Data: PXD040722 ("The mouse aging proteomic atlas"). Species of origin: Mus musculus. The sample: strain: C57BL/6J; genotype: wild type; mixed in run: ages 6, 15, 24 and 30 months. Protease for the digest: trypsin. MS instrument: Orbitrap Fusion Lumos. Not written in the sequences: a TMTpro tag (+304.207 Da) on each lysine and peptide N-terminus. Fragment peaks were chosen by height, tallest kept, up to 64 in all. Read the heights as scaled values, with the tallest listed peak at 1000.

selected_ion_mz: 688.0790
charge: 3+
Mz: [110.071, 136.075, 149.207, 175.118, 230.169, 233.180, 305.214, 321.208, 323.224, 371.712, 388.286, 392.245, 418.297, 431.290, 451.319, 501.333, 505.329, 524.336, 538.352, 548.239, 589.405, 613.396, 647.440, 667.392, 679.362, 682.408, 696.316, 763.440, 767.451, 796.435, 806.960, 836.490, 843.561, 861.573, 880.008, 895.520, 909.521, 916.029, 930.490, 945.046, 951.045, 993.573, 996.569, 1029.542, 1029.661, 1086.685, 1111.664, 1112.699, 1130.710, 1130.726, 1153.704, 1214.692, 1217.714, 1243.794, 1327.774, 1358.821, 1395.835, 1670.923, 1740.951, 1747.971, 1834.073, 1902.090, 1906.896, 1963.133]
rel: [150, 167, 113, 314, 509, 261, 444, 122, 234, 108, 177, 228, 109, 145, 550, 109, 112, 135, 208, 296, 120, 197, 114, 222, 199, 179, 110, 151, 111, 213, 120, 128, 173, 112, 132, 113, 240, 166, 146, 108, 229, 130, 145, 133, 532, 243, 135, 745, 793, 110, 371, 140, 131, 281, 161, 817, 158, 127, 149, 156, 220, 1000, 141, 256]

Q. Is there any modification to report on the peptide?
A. Modifications to report: none.

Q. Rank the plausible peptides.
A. SLKTDIEESK (confident)

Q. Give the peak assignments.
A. 451.319 y1; 305.214 intact tag; 1153.704 b5; 909.521 y5; 392.245 b1; 667.392 y3; 796.435 y4; 538.352 y2; 682.408 precursor-NH3 3+; 1395.835 b7; 505.329 b2

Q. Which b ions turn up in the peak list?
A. b1, b2, b5 and b7.

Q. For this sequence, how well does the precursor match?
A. The m/z calculates to 688.0786, so the error is +0.6 ppm.

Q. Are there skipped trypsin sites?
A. Missed cleavages: 1; C-terminal to K3.

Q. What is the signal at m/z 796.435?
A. Peak at m/z 796.435, assigned y4: the last 4 residues (EESK), charge 1+.